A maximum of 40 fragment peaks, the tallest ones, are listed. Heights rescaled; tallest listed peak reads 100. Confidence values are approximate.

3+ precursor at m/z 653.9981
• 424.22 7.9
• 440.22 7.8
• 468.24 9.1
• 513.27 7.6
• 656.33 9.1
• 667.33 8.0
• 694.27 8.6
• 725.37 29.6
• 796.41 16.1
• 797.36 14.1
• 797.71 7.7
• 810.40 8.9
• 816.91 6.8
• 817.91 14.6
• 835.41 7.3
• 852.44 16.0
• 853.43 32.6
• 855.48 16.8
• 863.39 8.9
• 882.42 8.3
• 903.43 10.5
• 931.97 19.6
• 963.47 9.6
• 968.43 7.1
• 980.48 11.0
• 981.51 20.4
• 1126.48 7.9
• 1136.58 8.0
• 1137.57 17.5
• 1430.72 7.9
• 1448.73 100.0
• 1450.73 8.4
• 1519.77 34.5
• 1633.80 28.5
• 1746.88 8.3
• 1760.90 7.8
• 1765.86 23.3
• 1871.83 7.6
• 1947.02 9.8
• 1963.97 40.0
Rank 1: VDINAPDVGVQGPDWHLK
ID confidence: high, 90%
PTMs: none; Bonds covered: 5 of 17; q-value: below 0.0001; Protein match: Neuroblast differentiation-associated protein AHNAK (AHNAK, Q09666); Precursor neutral mass: 1958.972 Da; Order not fixed by the main ion series: V1-I3, N4-A5, P6-V8, G9-V10, G12-K18
What each peak is: 852.44 -> y7, 980.48 -> y8, 1136.58 -> y10, 816.91 -> y15++, 513.27 -> b5, 835.41 -> y7-NH3, 667.33 -> y12-NH3++, 424.22 -> b4-H2O, 963.47 -> b10-NH3

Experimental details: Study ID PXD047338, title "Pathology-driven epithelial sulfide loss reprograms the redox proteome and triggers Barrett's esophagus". The sample comes from Homo sapiens. Sample conditions: material: esophageal biopsy. Digestion enzyme: trypsin. Acquired on timsTOF Pro 2.